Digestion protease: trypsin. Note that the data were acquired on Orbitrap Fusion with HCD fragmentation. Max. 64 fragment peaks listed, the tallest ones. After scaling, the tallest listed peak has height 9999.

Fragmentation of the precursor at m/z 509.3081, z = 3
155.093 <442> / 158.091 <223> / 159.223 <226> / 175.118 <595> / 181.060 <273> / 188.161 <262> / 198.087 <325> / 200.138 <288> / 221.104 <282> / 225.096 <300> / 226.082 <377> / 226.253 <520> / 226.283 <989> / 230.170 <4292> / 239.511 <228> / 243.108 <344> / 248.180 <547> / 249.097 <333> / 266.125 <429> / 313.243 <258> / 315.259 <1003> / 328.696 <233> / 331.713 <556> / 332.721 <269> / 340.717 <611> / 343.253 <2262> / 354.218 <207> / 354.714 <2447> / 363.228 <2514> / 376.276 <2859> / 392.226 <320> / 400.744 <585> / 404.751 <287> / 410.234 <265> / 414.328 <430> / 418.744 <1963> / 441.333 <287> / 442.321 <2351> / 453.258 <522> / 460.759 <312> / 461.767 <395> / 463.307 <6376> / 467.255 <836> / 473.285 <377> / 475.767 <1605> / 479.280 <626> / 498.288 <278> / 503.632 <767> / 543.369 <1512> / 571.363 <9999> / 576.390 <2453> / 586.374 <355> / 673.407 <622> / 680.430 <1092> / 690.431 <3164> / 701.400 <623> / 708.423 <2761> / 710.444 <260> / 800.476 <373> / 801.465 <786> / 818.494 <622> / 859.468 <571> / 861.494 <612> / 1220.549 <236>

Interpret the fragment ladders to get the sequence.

Precursor record: m/z 509.3081 | charge 3+ | neutral mass 1524.902 Da.

y series, read from the C-terminus, beginning at water plus a proton (19.018):
y1 376.276: +357.258 = K(+229.16)
y2 463.307: +87.031 = S
y3 576.390: +113.083 = L/I
y4 690.431: +114.041 = N
y5 818.494: +128.063 = Q
Subtracting the last y ion from MH+: 707.42 = a stretch that the mass alone does not identify

b ions read from the N-terminal end; the starting point is a proton (1.007):
b1 343.253: +342.246 = L/I with the terminal +229.16
b2 442.321: +99.068 = V
b3 571.363: +129.042 = E
b4 708.423: +137.060 = H

Peptide matched to the spectrum: [+229.1629]-IVEHQNLSK[+229.1629], computed mass 1524.903 Da. The steps do not tell L from I, so the letters chosen there are not shown by the ladders.

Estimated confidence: 99%
Fragment matches: [(230.170, "cleaved tag"), (243.108, "QN internal"), (266.125, "HQ internal"), (315.259, "a1"), (343.253, "b1"), (354.714, "b4^2"), (376.276, "y1"), (400.744, "y5-H2O^2"), (410.234, "b5-NH3^2"), (414.328, "a2"), (418.744, "b5^2"), (442.321, "b2"), (463.307, "y2"), (467.255, "b6-NH3^2"), (475.767, "b6^2"), (503.632, "parent-NH3^3"), (543.369, "a3"), (571.363, "b3"), (576.390, "y3"), (673.407, "y4-NH3"), (680.430, "a4"), (690.431, "y4"), (708.423, "b4"), (800.476, "y5-H2O"), (801.465, "y5-NH3"), (818.494, "y5")]